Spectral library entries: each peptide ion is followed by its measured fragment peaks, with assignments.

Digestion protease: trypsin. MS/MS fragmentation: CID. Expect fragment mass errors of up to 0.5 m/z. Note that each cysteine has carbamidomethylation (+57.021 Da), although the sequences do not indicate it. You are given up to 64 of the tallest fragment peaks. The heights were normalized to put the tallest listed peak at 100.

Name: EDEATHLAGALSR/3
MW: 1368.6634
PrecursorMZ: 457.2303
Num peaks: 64
201.1 5
209.1 3
212.2 4
221.2 5
223.3 4
227.1 14 b2-H2O+
239.2 6
245.2 4
249.2 4
251.2 4
252.3 11 y5++
262.2 19 y2+
285.1 4
287.6 4
310.2 4
326.2 3
328.2 7
366.8 7
370.1 4
370.9 3
374.2 3 b3+
375.4 50 y3+
376.3 9 y3+ M+1
379.4 7
380.6 5
381.2 6
463.5 33 y9++
480.3 4
489.5 18 b10-H2O++
490.4 8
494.2 2
498.9 79 y10++
500.0 4
503.3 100 y5+
504.3 16 y5+ M+1
517.5 4
528.1 5
538.4 2
545.5 7
553.3 4
554.4 14 y11-H2O++
562.6 3
563.5 27 y11++
574.3 24 y6+
575.3 5 y6+ M+1
635.3 3
647.3 4
652.4 3
665.3 11 b6-H2O+
666.4 17
673.4 3
687.5 11 y7+
760.3 8
761.3 2
778.3 44 b7-H2O+
779.4 12 b7-H2O+ M+1
831.5 3
849.5 8 b8-H2O+
850.5 5 b8-H2O+ M+1
888.5 3
906.4 12 b9-H2O+
907.4 4 b9-H2O+ M+1
977.5 7 b10-H2O+
978.5 3 b10-H2O+ M+1
ID confidence: high

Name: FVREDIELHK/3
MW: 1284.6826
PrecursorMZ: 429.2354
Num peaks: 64
147.1 5 y1+
173.2 5
201.1 15
215.1 5
219.2 21 a2+
226.2 5
234.1 5
243.2 10
244.1 8
246.0 4
247.2 7 b2+
251.2 34
252.2 6
254.8 12
266.2 12 y2-H2O+
276.2 4
284.2 8 y2+
287.3 10
300.4 8
302.3 6
343.3 7
397.3 6 y3+
401.3 8
418.3 7
456.4 6
460.4 10
490.3 9
493.3 4
500.3 12
502.4 7
508.3 29 y4-H2O+
509.4 7
511.5 34 y8-H2O++
512.3 7
516.3 18
520.4 100 y8++
521.3 13
526.3 67 y4+
527.3 17 y4+ M+1
528.4 4
532.3 6 b4+
551.6 10
559.4 24
561.0 26
561.8 5
570.1 75 y9++
570.9 15
579.6 24
585.5 6
586.6 4
615.4 15
629.3 5 b5-H2O+
630.4 11
639.5 5 y5+
640.4 4
647.4 89 b5+
648.4 32 b5+ M+1
649.4 8
658.4 63
742.4 4 b6-H2O+
760.5 14 b6+
761.4 5 b6+ M+1
889.5 5 b7+
1002.5 7 b8+
ID confidence: high

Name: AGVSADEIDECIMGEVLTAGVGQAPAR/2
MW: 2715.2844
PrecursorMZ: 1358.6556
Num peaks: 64
414.4 9 y4+
542.2 5 y5+
599.3 41 y6+
600.3 6 y6+ M+1
698.4 11 y7+
755.5 85 y8+
756.5 29 y8+ M+1
826.5 47 y9+
827.5 16 y9+ M+1
858.6 5 b9+
918.0 6
927.5 100 y10+
928.5 31 y10+ M+1
929.5 6
969.3 9 b10-H2O+
1022.6 8 y11-H2O+
1040.6 75 y11+
1041.6 34 y11+ M+1
1042.7 8
1139.7 45 y12+
1140.7 40 y12+ M+1
1141.7 9
1143.5 5
1268.7 17 y13+
1269.7 8 y13+ M+1
1270.5 7
1391.5 12 b13+
1392.6 7 b13+ M+1
1448.6 6 b14+
1452.0 5
1456.8 58 y15+
1457.7 36 y15+ M+1
1458.9 9
1559.7 9 b15-H2O+
1570.0 12 y16+
1571.0 13 y16+ M+1
1577.6 14 b15+
1578.6 6 b15+ M+1
1596.8 8
1676.6 24 b16+
1677.7 18 b16+ M+1
1712.1 5
1729.9 19 y17+
1730.9 21 y17+ M+1
1731.8 8
1773.0 5
1789.8 30 b17+
1791.0 18 b17+ M+1
1791.9 11
1859.1 15 y18+
1860.1 9 y18+ M+1
1861.4 7
1873.1 6
1874.1 8
1891.6 16
1892.5 12
1944.7 20
1945.7 15
1946.9 6
1963.1 20
1964.1 19
1975.3 19
1976.2 12
1977.4 7
ID confidence: high

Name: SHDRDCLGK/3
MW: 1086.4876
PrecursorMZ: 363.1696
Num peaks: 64
129.1 9 y1-H2O+
130.1 7
147.2 7 y1+
195.1 4
204.1 4 y2+
207.1 4 b2-H2O+
208.1 5
225.1 16 b2+
226.3 5
275.2 3
285.1 11
288.5 3
289.3 6
374.8 16 y6++
385.4 4
386.4 12 b6++
387.2 5
390.5 4
397.4 5
398.9 7
400.2 5
410.8 3
414.0 4
415.0 3
416.4 4
418.3 9
419.6 5
420.3 5
423.0 18
423.8 5
425.6 5
427.8 11
428.8 10
432.4 100 y7++
433.4 11
434.4 8
436.6 11
437.2 4
443.0 11 b7++
444.9 7
447.5 8
453.6 5
454.3 4
455.8 9
457.0 7
461.4 9
462.4 8
463.2 3
464.8 3
469.6 3
470.4 4
471.3 26 b8++
472.3 6
477.3 4 y4+
478.5 35
479.4 12
480.3 22
481.2 4
482.3 4
483.3 6
487.4 19
492.3 5
500.8 14 y8++
717.4 4
ID confidence: high

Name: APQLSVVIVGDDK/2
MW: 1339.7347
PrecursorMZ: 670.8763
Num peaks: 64
226.2 13
262.2 12 y2+
297.2 6 b3+
339.3 12
365.3 4
377.4 5
382.3 7 a4+
383.3 3
393.3 4 b4-NH3+
408.4 4
410.3 18 b4+
411.3 6 b4+ M+1
434.3 36 y4+
435.4 5 y4+ M+1
465.4 4
479.3 6 b5-H2O+
480.3 6
497.3 9 b5+
498.3 3 b5+ M+1
500.3 4
507.4 4
510.3 9
511.5 3
520.4 3
533.3 39 y5+
534.3 7 y5+ M+1
577.1 3
578.1 68
579.3 9
587.0 11 y11++
596.4 3 b6+
677.5 5 b7-H2O+
678.4 4
695.5 8 b7+
696.5 3 b7+ M+1
745.5 58 y7+
746.5 21 y7+ M+1
749.4 3
780.6 7 a8+
790.6 5 b8-H2O+
808.6 11 b8+
812.7 4
837.7 6
844.6 49 y8+
845.6 13 y8+ M+1
889.7 4 b9-H2O+
893.5 3
907.6 11 b9+
908.6 6 b9+ M+1
911.6 26
912.6 11
925.6 3
931.6 100 y9+
932.6 35 y9+ M+1
964.6 3 b10+
1024.6 8
1025.6 4
1026.8 4
1044.6 50 y10+
1045.6 20 y10+ M+1
1079.8 7 b11+
1155.7 6 y11-NH3+
1172.7 23 y11+
1173.7 10 y11+ M+1
ID confidence: high